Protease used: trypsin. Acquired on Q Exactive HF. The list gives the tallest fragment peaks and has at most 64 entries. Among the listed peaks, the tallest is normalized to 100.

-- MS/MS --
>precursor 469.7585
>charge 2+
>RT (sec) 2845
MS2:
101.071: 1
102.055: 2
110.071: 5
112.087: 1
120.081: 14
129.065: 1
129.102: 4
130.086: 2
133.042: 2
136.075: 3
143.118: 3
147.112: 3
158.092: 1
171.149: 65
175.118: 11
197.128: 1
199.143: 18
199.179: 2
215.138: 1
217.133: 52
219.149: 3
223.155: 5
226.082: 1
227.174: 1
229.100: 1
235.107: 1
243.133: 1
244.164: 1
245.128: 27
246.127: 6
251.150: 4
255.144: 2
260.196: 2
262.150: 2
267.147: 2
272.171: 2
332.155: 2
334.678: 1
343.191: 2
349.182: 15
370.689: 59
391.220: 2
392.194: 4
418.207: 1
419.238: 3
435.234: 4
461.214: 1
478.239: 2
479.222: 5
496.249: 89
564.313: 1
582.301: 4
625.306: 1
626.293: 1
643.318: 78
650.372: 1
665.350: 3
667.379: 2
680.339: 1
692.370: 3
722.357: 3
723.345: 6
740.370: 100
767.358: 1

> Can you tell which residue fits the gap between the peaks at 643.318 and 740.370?
Gap 97.052: proline (P), residue mass 97.053.

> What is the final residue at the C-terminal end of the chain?
R (arginine).

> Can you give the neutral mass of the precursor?
The value is 937.502 Da, the product of (m/z − 1.00728) and 2.

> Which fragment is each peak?
- Imm-R-17, 112.09
- Imm-F, 120.08
- y1-17, 158.09
- a2, 171.15
- y1, 175.12
- internal-VP, 197.13
- b2, 199.14
- internal-PF-28, 217.13
- internal-FS, 235.11
- internal-PF, 245.13
- y2, 262.15
- y3-17, 332.16
- y3, 349.18
- y6^2, 370.69
- internal-PFF, 392.19
- y4-18, 478.24
- y4-17, 479.22
- y4, 496.25
- y5-18, 625.31
- y5-17, 626.29
- y5, 643.32
- y6-18, 722.36
- y6-17, 723.35
- y6, 740.37

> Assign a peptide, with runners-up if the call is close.
VVPFFSSR, 0.99

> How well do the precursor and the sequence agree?
The m/z calculates to 469.7584, so the error is +0.3 ppm.

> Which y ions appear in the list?
y1, y2, y3, y4, y5 and y6.